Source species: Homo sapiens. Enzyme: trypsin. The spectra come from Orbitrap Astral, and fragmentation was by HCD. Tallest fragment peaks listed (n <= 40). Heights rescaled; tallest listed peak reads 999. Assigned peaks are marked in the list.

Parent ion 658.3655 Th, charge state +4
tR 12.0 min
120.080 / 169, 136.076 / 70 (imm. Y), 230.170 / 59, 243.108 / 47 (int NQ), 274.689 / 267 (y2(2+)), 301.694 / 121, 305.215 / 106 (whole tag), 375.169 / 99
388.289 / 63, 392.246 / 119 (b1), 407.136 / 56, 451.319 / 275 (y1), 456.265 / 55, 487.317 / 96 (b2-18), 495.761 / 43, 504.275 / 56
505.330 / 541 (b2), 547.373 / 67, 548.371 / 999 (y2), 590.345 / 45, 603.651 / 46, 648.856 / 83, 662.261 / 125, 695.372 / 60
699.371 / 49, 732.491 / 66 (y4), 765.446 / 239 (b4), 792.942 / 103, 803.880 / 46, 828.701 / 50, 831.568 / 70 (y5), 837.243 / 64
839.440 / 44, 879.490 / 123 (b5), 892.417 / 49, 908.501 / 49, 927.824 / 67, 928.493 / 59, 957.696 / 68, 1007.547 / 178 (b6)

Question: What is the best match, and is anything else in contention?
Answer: [+304.2071]-SLPYNQPGTC[+57.0215]YTLVALPK[+304.2071], 99%

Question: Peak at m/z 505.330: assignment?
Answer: m/z 505.330 is labelled b2, which refers to the first 2 residues (SL), charge 1+.

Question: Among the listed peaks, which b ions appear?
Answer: b1, b2, b4, b5 and b6.